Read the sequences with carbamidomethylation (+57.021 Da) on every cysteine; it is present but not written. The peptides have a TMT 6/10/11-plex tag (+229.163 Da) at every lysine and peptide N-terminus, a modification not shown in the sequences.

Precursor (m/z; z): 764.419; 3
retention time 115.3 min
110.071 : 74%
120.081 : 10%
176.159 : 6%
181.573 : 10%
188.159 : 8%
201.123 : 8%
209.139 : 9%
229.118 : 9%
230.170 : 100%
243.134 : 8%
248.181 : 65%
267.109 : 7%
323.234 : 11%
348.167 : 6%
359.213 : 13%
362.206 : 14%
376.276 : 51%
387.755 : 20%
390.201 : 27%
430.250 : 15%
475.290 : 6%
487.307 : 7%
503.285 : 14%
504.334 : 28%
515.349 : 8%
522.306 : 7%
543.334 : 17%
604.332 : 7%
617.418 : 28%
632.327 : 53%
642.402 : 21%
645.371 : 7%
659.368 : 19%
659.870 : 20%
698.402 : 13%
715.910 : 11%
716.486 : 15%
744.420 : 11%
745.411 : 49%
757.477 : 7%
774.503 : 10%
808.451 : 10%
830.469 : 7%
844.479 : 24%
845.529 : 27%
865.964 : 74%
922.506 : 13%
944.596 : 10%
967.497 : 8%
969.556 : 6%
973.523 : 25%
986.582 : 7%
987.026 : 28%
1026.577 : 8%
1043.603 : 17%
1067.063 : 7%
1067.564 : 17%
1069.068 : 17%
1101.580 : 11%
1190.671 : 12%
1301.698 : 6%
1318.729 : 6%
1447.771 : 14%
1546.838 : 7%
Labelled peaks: 376.276 = y1 | 323.234 = y3++ | 774.503 = y4 | 387.755 = y4++ | 986.582 = y6 | 1043.603 = y7 | 522.306 = y7++ | 1190.671 = y8 | 1318.729 = y9 | 659.870 = y9++ | 1447.771 = y10 | 1546.838 = y11 | 830.469 = y12++ | 390.201 = b1 | 503.285 = b2 | 632.327 = b3 | 745.411 = b4 | 844.479 = b5 | 973.523 = b6 | 1101.580 = b7 | 515.349 = y2-NH3 | 757.477 = y4-NH3 | 969.556 = y6-NH3 | 1026.577 = y7-NH3 | 1301.698 = y9-NH3 | 362.206 = a1 | 475.290 = a2 | 604.332 = a3 | 120.081 = immonium F | 230.170 = intact tag
Suggested sequence: CLELVEQFGPDELRK (high)
Modifications: only the fixed ones; Monoisotopic mass: 2290.2397 Da; Explained intensity: 47%; Cleavages seen: 12 of 14; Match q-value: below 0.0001; Protein's organism: Mus musculus; Neutral mass: 2290.235 Da; Residues the ladder does not order: P10-D11, L13-R14

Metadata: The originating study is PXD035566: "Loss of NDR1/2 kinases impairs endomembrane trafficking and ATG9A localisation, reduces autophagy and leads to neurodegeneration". Source organism: Mus musculus. Experimental condition: strain: C57BL/6J background; material: hippocampus; time: postnatal day 20; extract: total proteome (phospho-enrichment flow-through), high-pH reversed-phase fraction; tmt mix: 5 control and 5 Ndr1/2 double knockout hippocampi; fraction: high-pH fraction 4. Peptides were generated by digestion with trypsin. Instrument: Orbitrap Eclipse; fragmentation: HCD.